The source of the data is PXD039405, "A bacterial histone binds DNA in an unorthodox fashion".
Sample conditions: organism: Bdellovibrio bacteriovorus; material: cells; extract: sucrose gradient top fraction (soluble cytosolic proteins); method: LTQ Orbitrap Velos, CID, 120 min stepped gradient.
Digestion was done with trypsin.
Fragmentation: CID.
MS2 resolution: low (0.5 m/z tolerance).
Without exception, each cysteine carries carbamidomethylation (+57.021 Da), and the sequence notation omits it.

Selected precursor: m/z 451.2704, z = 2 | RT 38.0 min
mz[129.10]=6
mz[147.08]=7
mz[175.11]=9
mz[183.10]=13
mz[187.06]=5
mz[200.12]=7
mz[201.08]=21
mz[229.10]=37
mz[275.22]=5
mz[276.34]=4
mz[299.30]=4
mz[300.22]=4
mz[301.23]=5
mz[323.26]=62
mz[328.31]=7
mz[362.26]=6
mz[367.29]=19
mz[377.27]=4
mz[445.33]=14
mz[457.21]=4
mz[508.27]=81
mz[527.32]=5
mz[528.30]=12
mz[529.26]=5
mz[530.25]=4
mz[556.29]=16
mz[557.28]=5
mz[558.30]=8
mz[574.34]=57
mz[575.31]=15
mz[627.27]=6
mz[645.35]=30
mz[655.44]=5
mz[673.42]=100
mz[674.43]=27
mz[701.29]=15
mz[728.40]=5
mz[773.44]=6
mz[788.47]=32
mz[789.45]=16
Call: LDVEVAKK
Probability: 0.99
Molecular formula: C40H72N10O13 | Calculated mass: 900.5280 Da | Error: -2.0 ppm | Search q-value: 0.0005 | Species: Bdellovibrio bacteriovorus | Order taken from the database: none
Matched peaks: y(1)-H2O 129.10 | y(1) 147.08 | a(2) 201.08 | b(2) 229.10 | y(2) 275.22 | y(4) 445.33 | b(4) 457.21 | a(5) 528.30 | b(5) 556.29 | y(5) 574.34 | y(5) isotope 575.31 | b(6) 627.27 | y(6)-H2O 655.44 | y(6) 673.42 | y(6) isotope 674.43 | y(7) 788.47 | y(7) isotope 789.45